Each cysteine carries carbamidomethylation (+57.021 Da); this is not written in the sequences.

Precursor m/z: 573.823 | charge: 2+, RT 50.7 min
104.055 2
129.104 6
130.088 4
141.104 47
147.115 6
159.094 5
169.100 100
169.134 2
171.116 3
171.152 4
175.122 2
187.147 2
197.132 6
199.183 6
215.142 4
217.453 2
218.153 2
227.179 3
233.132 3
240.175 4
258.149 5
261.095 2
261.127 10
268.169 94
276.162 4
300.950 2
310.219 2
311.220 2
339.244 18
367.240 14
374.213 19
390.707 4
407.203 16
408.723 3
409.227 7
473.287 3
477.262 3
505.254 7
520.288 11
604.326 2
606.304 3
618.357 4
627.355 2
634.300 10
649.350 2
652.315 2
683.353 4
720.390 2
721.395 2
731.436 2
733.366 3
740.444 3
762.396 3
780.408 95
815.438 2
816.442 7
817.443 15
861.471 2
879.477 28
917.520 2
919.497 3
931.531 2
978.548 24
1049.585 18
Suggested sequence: PAVVPYLMEK (confidence 0.99)
Calculated monoisotopic mass: 1145.6155 Da
Intensity explained: 85%
Bond coverage: 9 of 9
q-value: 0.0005
Precursor neutral mass: 1145.631 Da
Termini: one end was not made by the enzyme
Order not fixed by the main ion series: none
Labelled peaks:
104.055 2 immonium M
129.104 6 y1-H2O
130.088 4 y1-NH3
141.104 47 a2
147.115 6 y1
159.094 5 ?
169.100 100 b2
169.134 2 int. VP-CO
171.116 3 int. AV
171.152 4 ?
175.122 2 ?
187.147 2 ?
197.132 6 int. VP
199.183 6 ?
215.142 4 ?
217.453 2 ?
218.153 2 ?
227.179 3 ?
233.132 3 int. PY-CO
240.175 4 a3
258.149 5 y2-H2O
261.095 2 int. ME
261.127 10 int. PY
268.169 94 b3
276.162 4 y2
300.950 2 ?
310.219 2 ?
311.220 2 ?
339.244 18 a4
367.240 14 b4
374.213 19 int. PYL
390.707 4 y6++
407.203 16 y3
408.723 3 ?
409.227 7 ?
473.287 3 int. VPYL
477.262 3 ?
505.254 7 int. PYLM
520.288 11 y4
604.326 2 ?
606.304 3 ?
618.357 4 ?
627.355 2 b6
634.300 10 int. PYLME
649.350 2 ?
652.315 2 ?
683.353 4 y5
720.390 2 ?
721.395 2 ?
731.436 2 ?
733.366 3 ?
740.444 3 b7
762.396 3 y6-H2O
780.408 95 y6
815.438 2 ?
816.442 7 ?
817.443 15 ?
861.471 2 y7-H2O
879.477 28 y7
917.520 2 ?
919.497 3 ?
931.531 2 ?
978.548 24 y8
1049.585 18 y9

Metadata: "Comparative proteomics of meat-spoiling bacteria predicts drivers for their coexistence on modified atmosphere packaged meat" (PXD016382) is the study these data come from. Sample details: material: bacterial cells; medium: meat simulation medium; time: exponential growth phase. The proteins had been digested by trypsin. Run on Q Exactive HF-X, fragmented with HCD.